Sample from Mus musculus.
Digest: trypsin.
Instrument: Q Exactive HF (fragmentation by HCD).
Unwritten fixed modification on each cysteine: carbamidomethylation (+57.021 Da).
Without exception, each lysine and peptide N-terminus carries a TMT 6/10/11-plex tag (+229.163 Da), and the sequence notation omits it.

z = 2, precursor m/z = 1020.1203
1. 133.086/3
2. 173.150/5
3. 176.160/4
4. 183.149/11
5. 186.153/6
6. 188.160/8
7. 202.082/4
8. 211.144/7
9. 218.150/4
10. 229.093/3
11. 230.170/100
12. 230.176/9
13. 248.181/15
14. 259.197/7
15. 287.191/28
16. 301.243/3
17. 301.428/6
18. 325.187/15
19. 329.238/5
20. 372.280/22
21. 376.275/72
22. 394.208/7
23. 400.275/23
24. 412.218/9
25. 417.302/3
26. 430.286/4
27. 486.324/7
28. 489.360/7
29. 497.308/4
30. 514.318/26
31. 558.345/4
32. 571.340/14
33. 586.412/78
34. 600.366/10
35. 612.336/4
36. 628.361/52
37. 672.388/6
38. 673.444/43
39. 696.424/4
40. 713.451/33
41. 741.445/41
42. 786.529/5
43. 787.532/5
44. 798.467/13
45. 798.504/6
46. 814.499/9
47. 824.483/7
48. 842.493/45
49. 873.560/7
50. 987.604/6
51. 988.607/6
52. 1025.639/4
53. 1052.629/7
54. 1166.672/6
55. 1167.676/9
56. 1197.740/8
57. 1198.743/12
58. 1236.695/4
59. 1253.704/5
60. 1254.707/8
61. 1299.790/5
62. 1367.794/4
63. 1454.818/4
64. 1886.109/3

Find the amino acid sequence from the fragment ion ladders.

The precursor m/z of 1020.1203 at charge 2+ translates to a neutral mass of 2038.226 Da.

The y-ion series, read from the C-terminus, with a start of 19.018 (water plus a proton):
y1 376.275: +357.257 = K(+229.16)
y2 489.360: +113.085 = L/I
y3 586.412: +97.052 = P
y4 673.444: +87.032 = S
y5 786.529: +113.085 = L/I
y6 873.560: +87.031 = S
y7 987.604: +114.044 = N
y9 1197.740: +210.136 = a gap that could be L/I + P
Final y -> MH+: 841.49 = residues not identified by this step

For the b series, read from the N-terminus and start from a proton (1.007):
b1 287.191: +286.184 = G with the terminal +229.16
b2 400.275: +113.084 = L/I
b3 514.318: +114.043 = N
b4 571.340: +57.022 = G
b5 628.361: +57.021 = G
b6 741.445: +113.084 = L/I
b7 842.493: +101.048 = T
b9 1052.629: +210.136 = a gap that could be L/I + P
b10 1166.672: +114.043 = N
b11 1253.704: +87.032 = S

These steps get as far as GLNGGLT<gap 210.136>NSLSPLK, leaving the gaps open. L is written for L/I.

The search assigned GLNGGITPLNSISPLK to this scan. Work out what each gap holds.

210.136: PL, 210.137 by calculation
The whole peptide comes to 2038.219 Da, against 2038.226 measured.

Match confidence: almost certain
Interpreted peaks: 183.149 int. PL-CO, 202.082 int. NS, 211.144 int. PL, 229.093 int. NGG, 230.170 tag ion, 259.197 a1, 287.191 b1, 325.187 int. PLN, 372.280 a2, 376.275 y1, 400.275 b2, 412.218 int. PLNS, 486.324 a3, 489.360 y2, 514.318 b3, 571.340 b4, 586.412 y3, 600.366 a5, 612.336 int. PLNSIS, 628.361 b5, 673.444 y4, 713.451 a6, 741.445 b6, 786.529 y5, 787.532 y5 isotope, 814.499 a7, 824.483 b7-H2O, 842.493 b7, 873.560 y6, 987.604 y7, 988.607 y7 isotope, 1052.629 b9, 1166.672 b10, 1197.740 y9, 1253.704 b11